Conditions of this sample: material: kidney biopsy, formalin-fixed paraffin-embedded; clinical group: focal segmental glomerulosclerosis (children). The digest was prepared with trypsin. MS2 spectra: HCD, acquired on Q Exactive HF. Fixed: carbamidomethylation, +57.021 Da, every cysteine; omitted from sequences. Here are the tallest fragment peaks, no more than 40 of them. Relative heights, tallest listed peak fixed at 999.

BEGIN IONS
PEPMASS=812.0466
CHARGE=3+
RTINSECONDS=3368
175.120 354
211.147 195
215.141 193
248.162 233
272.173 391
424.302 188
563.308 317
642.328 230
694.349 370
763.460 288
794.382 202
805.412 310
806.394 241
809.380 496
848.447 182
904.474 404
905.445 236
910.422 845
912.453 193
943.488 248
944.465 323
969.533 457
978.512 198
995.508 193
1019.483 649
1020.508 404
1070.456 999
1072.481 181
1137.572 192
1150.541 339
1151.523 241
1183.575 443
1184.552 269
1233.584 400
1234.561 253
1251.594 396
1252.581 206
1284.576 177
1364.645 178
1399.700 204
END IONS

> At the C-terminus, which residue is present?
Lysine, i.e. K.

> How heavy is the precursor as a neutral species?
2433.118 Da, i.e. (m/z − 1.00728) × 3.

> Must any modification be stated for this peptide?
No reportable modification.

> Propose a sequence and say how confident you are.
1. KPWTEYVDMTLCTDMSDITK	99%

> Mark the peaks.
y9 1070.456 | y8 910.422 | b8 1019.483 | y7 809.380 | b7 904.474 | b10-H2O 1233.584 | b10 1251.594 | y6 694.349 | b9 1150.541 | y5 563.308 | b10-NH3 1234.561 | y2 248.162 | b5 642.328 | TL internal 215.141 | b11 1364.645 | y11 1284.576

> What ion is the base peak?
It is y9 at m/z 1070.456: the last 9 residues (CTDMSDITK), charge 1+.